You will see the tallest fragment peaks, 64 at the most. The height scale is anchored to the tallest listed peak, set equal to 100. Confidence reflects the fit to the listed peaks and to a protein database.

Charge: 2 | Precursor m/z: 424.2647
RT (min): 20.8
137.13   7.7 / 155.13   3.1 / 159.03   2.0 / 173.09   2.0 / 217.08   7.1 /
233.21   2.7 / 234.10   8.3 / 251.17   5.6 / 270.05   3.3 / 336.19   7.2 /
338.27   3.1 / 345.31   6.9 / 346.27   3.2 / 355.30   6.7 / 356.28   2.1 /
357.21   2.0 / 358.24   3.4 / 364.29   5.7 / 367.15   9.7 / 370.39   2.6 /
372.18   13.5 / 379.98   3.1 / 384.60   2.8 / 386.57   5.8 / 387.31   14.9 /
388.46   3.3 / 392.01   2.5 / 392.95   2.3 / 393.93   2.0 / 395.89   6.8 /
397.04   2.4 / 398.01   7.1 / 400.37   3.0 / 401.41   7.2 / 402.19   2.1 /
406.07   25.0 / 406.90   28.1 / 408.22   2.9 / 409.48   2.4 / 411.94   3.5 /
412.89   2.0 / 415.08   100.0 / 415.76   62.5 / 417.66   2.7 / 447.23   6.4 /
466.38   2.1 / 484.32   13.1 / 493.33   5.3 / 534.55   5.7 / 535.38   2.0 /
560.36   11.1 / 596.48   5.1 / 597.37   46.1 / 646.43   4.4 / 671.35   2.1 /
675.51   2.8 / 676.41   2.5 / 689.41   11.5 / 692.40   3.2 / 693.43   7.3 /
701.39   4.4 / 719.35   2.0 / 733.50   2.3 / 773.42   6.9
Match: NK(+8)IESLK(+8)
Est. probability: 0.99
Modifications: a heavy SILAC label on K2 and a heavy SILAC label on K7 | Elemental formula: C24[13C]12H66N6[15N]4O12 | Monoisotopic mass: 846.5146 Da | Precursor error: +0.3 ppm | Explained intensity: 42% | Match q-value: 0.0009 | Observed mass: 846.515 Da | Stretches of unproven order: S5-L6
Identified fragments:
155.13,y1 +K(+8)
355.30,y3 +SL
484.32,y4 +E
597.37,y5 +I
733.50,y6 +K(+8)
367.15,y6^2
364.29,b3 +NK(+8)I
493.33,b4 +E
693.43,b6 +SL
137.13,y1-18
466.38,y4-18
233.21,b2-18
234.10,b2-17
675.51,b6-18
336.19,a3
415.08,precursor-18^2
356.28,y3 iso1

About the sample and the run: Organism of origin: Staphylococcus aureus subsp. aureus str. Newman. The study examines how a T-box riboswitch and RNase III/RNase J-mediated RNA decay control the methionine biosynthesis operon metICFE-mdh in Staphylococcus aureus. For proteomics, bacteria grown in chemically defined medium without methionine were given methionine and sampled over time, both for label-free protein quantification and for protein half-life determination by a SILAC-style heavy/light arginine and lysine medium switch. The proteins were cleaved with trypsin. Method used for fragmentation: CID. Low-resolution MS/MS; allow 0.5 m/z on fragment masses.